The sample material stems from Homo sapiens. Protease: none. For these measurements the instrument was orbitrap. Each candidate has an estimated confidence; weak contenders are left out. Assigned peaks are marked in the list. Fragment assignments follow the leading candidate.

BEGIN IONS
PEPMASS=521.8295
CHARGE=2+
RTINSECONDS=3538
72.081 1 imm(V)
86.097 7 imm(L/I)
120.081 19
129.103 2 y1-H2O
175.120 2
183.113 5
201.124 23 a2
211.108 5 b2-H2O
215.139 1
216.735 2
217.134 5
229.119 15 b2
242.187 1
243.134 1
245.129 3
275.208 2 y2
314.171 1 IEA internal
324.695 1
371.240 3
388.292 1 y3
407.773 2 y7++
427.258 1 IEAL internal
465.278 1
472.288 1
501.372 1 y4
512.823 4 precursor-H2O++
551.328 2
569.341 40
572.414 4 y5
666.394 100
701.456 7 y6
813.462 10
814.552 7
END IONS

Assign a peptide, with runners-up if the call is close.
EVIEALLKK
Posterior probability: 99%

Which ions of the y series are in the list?
y2, y3, y4, y5, y6 and y7.